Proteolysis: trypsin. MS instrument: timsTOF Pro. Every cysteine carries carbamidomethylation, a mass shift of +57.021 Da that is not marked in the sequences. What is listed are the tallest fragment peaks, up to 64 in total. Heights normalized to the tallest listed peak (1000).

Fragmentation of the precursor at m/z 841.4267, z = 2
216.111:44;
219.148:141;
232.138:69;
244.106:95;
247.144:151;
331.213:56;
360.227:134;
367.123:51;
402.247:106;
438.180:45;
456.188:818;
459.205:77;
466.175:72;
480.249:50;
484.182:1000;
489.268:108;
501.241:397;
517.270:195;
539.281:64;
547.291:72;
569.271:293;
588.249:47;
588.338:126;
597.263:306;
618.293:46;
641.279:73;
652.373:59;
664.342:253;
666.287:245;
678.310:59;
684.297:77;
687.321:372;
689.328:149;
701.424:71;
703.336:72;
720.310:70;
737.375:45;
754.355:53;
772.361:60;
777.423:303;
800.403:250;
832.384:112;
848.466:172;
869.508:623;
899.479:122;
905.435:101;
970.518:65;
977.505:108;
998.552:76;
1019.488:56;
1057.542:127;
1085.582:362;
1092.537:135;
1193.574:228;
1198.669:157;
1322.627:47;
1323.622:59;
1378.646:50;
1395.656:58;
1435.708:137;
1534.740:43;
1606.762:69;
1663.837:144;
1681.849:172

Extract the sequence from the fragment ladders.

The precursor is at m/z 841.4267, its charge is 2+, and its neutral mass is 1680.839 Da.

For the y series, read from the C-terminus and start from water plus a proton (19.018):
y2 232.138: +213.120 = possibly G + R, or N + V (order not shown)
y3 331.213: +99.075 = V
y4 402.247: +71.034 = A
y5 517.270: +115.023 = D
y6 664.342: +147.072 = F
y7 777.423: +113.081 = L/I
y8 848.466: +71.043 = A
y9 977.505: +129.039 = E
y10 1092.537: +115.032 = D
y11 1193.574: +101.037 = T
y12 1322.627: +129.053 = E
y13 1435.708: +113.081 = L/I
From the end of the y ladder to the whole peptide (MH+): 246.14 = possibly F + V (order not shown)

Stepping through the b ions from the N-terminus, beginning from a proton (1.007):
b2 247.144: +246.137 = possibly F + V (order not shown)
b3 360.227: +113.083 = L/I
b4 489.268: +129.041 = E
b 905.435: +416.167 = a gap that this step does not resolve

These singly charged ions give only part of the sequence: [246.137 Da]LETDEALFDAV[213.120 Da]. L stands for leucine or isoleucine, which have the same mass.

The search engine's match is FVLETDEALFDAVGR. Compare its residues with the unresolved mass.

FV accounts for the 246.137 gap (calc. 246.137).
GR accounts for the 213.120 gap (calc. 213.123).
Calculated mass 1680.836 Da; observed 1680.839 Da.

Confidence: confident
Annotation: b(6)-H2O 687.321 | y(7) 777.423 | y(6) 664.342 | y(11) 1193.574 | y(5) 517.270 | y(8) 848.466 | p 1681.849 | b(2) 247.144 | a(2) 219.148 | y(13) 1435.708 | y(10) 1092.537 | b(3) 360.227 | y(9) 977.505 | b(4) 489.268 | y(4) 402.247 | b(8) 905.435 | int LETD 459.205 | y(2) 232.138 | y(12)+i 1323.622 | y(3) 331.213 | y(9)-H2O^2 480.249 | y(12) 1322.627
Likely co-fragmented peptide: AYVSNTGAATTWTAASAVLWPGDGR/3 at m/z 841.74, with y(5) 501.241 | y(7) 800.403 | y(8) 899.479 | y(10) 1057.542 | b(14) 1395.656